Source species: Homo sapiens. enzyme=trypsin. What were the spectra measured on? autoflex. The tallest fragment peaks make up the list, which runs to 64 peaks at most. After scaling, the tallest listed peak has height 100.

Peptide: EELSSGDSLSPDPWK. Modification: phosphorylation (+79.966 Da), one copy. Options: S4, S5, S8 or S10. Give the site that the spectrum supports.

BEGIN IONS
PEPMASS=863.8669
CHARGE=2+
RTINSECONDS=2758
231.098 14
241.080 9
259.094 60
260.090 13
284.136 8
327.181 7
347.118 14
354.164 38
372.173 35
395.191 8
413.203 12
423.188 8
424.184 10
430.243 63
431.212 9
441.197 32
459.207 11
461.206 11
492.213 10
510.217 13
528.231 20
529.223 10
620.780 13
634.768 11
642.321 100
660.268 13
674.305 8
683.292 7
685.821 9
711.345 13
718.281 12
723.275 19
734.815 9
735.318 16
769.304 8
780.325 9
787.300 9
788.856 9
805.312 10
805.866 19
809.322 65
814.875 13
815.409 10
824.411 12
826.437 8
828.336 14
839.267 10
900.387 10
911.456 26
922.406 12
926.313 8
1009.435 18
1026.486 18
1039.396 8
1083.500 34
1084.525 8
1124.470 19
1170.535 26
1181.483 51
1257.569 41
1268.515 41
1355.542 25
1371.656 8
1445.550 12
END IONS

The site that agrees with b8 at 805.312, y6 at 809.322 and y7 at 922.406 is S10 and not S8. Modification at S10 explains y6 at 809.322, y9 at 1124.470 and y10 at 1181.483; modification at S5 does not. Compatible with y6 at 809.322, y10 at 1181.483 and y11 at 1268.515: S10. Not compatible: S4. The modification is placed on S10, which gives EELSSGDSLS[Phospho]PDPWK.

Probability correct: 99%
Annotation:
- 642.321: y5
- 809.322: y6
- 430.243: y3
- 259.094: b2
- 1181.483: y10
- 1257.569: y12-H3PO4
- 1268.515: y11
- 354.164: b3-H2O
- 372.173: b3
- 1083.500: y10-H3PO4
- 441.197: b4-H2O
- 1170.535: y11-H3PO4
- 911.456: y8-H3PO4
- 1355.542: y12
- 528.231: b5-H2O
- 1124.470: y9
- 1009.435: y8
- 1026.486: y9-H3PO4
- 231.098: a2
- 347.118: int SSGD
- 814.875: precursor-H3PO4^2+
- 711.345: y6-H3PO4
- 718.281: b7
- 922.406: y7
- 459.207: b4
- 634.768: y11^2+
- 900.387: b9-H2O
- 805.312: b8
- 685.821: y13-H3PO4^2+
- 734.815: y13^2+
- 431.212: a4
- 787.300: b8-H2O
- 241.080: b2-H2O
- 284.136: int PW